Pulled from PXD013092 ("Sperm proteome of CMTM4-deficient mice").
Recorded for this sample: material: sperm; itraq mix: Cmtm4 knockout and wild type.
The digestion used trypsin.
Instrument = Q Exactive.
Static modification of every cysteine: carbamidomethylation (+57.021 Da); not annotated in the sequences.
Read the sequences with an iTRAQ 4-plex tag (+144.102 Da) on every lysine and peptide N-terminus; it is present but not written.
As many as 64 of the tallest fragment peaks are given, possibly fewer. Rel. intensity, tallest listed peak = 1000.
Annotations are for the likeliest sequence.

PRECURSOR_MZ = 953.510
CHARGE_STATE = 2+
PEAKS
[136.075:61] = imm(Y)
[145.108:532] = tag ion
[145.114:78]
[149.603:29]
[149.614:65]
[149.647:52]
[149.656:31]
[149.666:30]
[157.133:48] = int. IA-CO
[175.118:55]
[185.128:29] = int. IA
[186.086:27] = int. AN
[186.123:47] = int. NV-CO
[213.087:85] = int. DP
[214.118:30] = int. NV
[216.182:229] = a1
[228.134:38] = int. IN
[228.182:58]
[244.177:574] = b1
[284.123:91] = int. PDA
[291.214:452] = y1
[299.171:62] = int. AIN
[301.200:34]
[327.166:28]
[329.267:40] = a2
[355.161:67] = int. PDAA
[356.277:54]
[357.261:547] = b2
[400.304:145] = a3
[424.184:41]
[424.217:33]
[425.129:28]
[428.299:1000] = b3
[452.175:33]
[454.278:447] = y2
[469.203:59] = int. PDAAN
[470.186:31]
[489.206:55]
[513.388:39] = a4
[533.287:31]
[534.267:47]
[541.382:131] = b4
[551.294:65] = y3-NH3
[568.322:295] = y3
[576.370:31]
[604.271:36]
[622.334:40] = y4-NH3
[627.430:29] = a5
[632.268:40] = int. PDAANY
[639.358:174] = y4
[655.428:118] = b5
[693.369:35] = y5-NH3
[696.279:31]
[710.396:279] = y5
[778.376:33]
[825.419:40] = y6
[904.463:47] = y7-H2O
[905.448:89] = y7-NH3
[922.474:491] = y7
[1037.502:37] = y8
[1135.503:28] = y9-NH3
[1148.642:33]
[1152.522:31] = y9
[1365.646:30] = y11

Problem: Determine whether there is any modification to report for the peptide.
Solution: Negative.

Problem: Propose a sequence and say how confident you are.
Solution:
  VIAINVDDPDAANYK (almost certain)

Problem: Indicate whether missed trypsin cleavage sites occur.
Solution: Zero missed sites.

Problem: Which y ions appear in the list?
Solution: y1, y2, y3, y4, y5, y6, y7, y8, y9 and y11.

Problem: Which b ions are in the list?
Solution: b1, b2, b3, b4 and b5.

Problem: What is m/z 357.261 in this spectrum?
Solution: At m/z 357.261: b2, corresponding to the first 2 residues (VI), charge 1+.